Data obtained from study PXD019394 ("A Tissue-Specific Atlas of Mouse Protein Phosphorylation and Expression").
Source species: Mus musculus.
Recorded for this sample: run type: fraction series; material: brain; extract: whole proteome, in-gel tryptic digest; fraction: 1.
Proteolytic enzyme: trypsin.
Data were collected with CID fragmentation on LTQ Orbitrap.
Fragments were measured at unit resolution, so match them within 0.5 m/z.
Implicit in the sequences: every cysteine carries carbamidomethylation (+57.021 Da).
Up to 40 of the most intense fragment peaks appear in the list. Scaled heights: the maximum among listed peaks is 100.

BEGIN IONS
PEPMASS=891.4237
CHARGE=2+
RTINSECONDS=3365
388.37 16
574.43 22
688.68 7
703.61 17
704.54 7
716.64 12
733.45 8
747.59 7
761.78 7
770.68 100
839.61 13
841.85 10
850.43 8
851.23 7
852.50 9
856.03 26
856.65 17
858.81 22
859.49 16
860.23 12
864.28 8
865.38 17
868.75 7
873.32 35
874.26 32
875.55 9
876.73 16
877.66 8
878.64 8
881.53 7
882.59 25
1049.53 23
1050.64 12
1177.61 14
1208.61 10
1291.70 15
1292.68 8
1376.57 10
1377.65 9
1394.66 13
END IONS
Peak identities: [(388.37, "y3 +LQK"), (574.43, "y5 +SV"), (703.61, "y6 +E"), (1049.53, "y8 +CW"), (1177.61, "y9 +Q"), (1291.70, "y10 +N"), (770.68, "y12^2 +TM[Oxidation]"), (733.45, "b6"), (1208.61, "b9 +CWE"), (1394.66, "b11 +SV"), (1376.57, "b11-18"), (882.59, "precursor-18^2"), (704.54, "y6 isotope"), (1050.64, "y8 isotope"), (1292.68, "y10 isotope")]
Candidates: {"LETM[Oxidation]NQCWESVLQK": "fairly high"}
Formula: C75H120N20O26S2
Precursor mass error: +11.5 ppm
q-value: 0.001
Precursor neutral mass: 1780.833 Da
Order not shown by the fragments: L1-E2, T3-M4, C7-W8, S10-V11, L12-K14